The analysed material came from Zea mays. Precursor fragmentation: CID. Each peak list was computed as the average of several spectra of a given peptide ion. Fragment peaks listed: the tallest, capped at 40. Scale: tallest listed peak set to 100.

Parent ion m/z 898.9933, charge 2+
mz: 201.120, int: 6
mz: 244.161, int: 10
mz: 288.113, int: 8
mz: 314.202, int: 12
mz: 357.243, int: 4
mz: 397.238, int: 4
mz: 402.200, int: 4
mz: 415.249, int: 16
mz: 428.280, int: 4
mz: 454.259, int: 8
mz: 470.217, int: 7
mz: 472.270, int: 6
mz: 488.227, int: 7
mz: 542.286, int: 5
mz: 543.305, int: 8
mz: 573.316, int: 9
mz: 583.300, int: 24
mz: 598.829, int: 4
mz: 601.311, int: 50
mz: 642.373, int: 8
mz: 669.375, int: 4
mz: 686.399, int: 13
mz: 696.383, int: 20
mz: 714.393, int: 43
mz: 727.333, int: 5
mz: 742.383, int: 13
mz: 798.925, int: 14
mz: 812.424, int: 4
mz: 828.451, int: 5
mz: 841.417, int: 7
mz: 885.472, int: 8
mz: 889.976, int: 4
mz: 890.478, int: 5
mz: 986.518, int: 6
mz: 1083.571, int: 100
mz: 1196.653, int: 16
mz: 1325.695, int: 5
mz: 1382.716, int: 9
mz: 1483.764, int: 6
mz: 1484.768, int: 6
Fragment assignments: b2 at 201.120; y2 at 244.161; internal TGE at 288.113; b3 at 314.202; y3 at 357.243; b4-H2O at 397.238; b4 at 415.249; y4 at 428.280; b5-H2O at 454.259; b5 at 472.270; y10²⁺ at 542.286; y5 at 543.305; a6 at 573.316; b6-H2O at 583.300; y11²⁺ at 598.829; b6 at 601.311; y6 at 642.373; a7 at 686.399; b7-H2O at 696.383; b7 at 714.393; y14²⁺ at 742.383; y15²⁺ at 798.925; y7 at 828.451; y8 at 885.472; precursor-H2O²⁺ at 889.976; precursor-NH3²⁺ at 890.478; y9 at 986.518; y10 at 1083.571; y11 at 1196.653; y12 at 1325.695; y13 at 1382.716; y14 at 1483.764; y14 iso1 at 1484.768
Candidate sequences: {"SIITGELPTGWVDALPK": "99%"}
PTMs: none; Formula: C83H133N19O25; Matched intensity: 92%; Backbone bonds with an ion: 14 of 16; Source protein: Transketolase, chloroplastic (Q7SIC9); Organism: Zea mays; Order not shown by the fragments: S1-I2, P16-K17